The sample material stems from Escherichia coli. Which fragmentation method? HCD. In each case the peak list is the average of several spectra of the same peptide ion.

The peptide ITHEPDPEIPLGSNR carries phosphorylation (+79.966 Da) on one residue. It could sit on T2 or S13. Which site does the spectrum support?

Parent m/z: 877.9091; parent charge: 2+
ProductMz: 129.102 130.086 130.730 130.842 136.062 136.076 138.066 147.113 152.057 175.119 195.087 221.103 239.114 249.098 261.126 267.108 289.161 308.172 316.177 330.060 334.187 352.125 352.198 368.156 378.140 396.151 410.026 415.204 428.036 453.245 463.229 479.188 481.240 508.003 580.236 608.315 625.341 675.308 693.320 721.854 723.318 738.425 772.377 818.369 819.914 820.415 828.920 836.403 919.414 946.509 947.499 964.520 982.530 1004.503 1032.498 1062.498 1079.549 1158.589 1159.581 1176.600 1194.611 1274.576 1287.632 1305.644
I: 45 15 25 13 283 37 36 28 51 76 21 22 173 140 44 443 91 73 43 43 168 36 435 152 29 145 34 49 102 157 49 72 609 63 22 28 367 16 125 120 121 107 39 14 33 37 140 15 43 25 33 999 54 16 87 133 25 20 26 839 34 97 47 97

Ion(s) b3 at 352.198, b4 at 481.240 and y9 at 1062.498: match for S13, no match for T2. Assigned site S13: ITHEPDPEIPLGS[Phospho]NR.

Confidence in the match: very strong
Fragment matches: y9-H3PO4 964.520; y11-H3PO4 1176.600; b4 481.240; HE internal 267.108; b3 352.198; y6-H3PO4 625.341; TH internal 239.114; b3-H2O 334.187; a4 453.245; THE internal 368.156; HE-H2O internal 249.098; parent-H3PO4 2+ 828.920; y9 1062.498; b6 693.320; y6 723.318; y13-H3PO4 2+ 721.854; y7-H3PO4 738.425; y11 1274.576; y12-H3PO4 1305.644; y2 289.161; b9 1032.498; y1 175.119; HEPD internal 479.188; y4-H3PO4 415.204; b4-H2O 463.229; b8 919.414; y10-H3PO4 1079.549; TH-H2O internal 221.103; b6-H2O 675.308; a9 1004.503; y7 836.403